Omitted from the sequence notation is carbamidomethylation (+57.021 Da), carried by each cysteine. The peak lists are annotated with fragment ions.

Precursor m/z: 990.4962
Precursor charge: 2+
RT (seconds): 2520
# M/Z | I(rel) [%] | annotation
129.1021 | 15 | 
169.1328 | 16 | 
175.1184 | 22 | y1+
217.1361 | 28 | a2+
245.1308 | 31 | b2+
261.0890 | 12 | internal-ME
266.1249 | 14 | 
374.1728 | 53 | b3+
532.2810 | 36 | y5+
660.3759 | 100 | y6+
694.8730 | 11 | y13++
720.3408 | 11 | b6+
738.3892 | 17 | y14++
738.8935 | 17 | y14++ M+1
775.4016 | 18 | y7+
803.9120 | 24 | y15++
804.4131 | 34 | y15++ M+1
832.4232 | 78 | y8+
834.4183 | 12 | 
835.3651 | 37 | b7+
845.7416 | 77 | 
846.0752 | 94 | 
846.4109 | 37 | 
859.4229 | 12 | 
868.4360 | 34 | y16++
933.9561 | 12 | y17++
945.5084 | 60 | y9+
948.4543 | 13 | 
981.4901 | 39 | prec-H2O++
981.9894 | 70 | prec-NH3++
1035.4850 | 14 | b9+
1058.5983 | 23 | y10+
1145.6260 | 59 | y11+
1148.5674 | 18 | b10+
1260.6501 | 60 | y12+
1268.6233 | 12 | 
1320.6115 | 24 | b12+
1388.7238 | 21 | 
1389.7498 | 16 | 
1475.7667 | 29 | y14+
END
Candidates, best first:
1. LMEMSKDSLLGDKGQTAR 99%
Modifications: none
Chemical formula: C81H142N24O29S2
Monoisotopic mass: 1978.9816 Da
Precursor mass error: -1.9 ppm
Cleavages seen: 14 of 17
Source protein: DNA replication licensing factor MCM7 (MCM7, P33993)
Residues: 636-653
Taxon: Homo sapiens
Precursor neutral mass: 1978.978 Da

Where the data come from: The sample is from Homo sapiens. Enzymatic digestion was performed using trypsin. For these spectra the fragmentation method was HCD.